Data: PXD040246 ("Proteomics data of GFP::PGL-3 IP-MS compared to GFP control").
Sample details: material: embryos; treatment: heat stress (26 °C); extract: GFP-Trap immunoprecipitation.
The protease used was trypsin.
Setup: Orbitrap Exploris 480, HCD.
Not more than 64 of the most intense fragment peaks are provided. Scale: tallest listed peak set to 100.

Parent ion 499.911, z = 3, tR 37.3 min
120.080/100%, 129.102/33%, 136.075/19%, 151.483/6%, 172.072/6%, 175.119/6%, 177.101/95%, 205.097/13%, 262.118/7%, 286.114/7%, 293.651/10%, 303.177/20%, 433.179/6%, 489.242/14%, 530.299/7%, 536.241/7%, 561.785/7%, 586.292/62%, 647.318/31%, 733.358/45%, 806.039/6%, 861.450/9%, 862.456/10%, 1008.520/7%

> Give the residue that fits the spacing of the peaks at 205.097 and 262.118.
The two peaks differ by 57.021; this matches glycine (G), residue mass 57.021.

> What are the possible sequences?
GFGNNFKFPGEQR
Probability correct: 0.99
Runners-up: nothing close

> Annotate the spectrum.
120.080 immonium F | 172.072 int. GN | 175.119 y1 | 177.101 a2 | 205.097 b2 | 262.118 b3 | 286.114 int. GNN | 293.651 y5^2 | 303.177 y2 | 433.179 int. FGNN | 489.242 y4 | 561.785 y9^2 | 586.292 y5 | 647.318 y11^2 | 733.358 y6 | 861.450 y7 | 862.456 y7 isotope | 1008.520 y8